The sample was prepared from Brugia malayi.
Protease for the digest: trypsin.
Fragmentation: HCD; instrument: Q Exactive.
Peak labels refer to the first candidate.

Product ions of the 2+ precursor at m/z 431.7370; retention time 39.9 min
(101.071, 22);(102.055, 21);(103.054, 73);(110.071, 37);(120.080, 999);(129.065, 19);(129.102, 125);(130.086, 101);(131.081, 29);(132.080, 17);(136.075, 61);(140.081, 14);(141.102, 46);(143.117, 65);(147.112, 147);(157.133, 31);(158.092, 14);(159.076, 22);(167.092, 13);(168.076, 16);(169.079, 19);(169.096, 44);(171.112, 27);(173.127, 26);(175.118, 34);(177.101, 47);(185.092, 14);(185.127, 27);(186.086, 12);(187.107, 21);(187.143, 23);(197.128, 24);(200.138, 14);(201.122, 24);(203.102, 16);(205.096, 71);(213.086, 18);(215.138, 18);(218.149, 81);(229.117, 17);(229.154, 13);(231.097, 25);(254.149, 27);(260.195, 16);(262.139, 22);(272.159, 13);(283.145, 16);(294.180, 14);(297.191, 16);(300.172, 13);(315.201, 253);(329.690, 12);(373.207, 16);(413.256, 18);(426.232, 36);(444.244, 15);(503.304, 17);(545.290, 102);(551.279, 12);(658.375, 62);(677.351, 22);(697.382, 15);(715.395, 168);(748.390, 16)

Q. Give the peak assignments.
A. 147.112 [y1] | 218.149 [y2] | 315.201 [y3] | 444.244 [y4] | 545.290 [y5] | 658.375 [y6] | 329.690 [y6^2+] | 715.395 [y7] | 205.096 [b2] | 129.102 [y1-18] | 130.086 [y1-17] | 200.138 [y2-18] | 201.122 [y2-17] | 297.191 [y3-18] | 426.232 [y4-18] | 697.382 [y7-18] | 300.172 [b3-18] | 177.101 [a2] | 141.102 [int PA-28] | 143.117 [int GL-28] | 169.096 [int PA] | 171.112 [int GL] | 187.143 [int LT-28] | 197.128 [int LT-18] | 203.102 [int TE-28] | 213.086 [int TE-18] | 215.138 [int LT] | 231.097 [int TE] | 254.149 [int GLT-18] | 272.159 [int GLT] | 102.055 [Imm-E] | 120.080 [Imm-F]

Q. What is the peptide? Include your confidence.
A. FGLTEPAK
Conf.: confident, 99%
Not ruled out: none

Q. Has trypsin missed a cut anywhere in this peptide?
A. No missed sites.

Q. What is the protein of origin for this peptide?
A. Carboxypeptidase (bma-ctsa-1.1, A0A0J9XPA0), residues 296 to 303.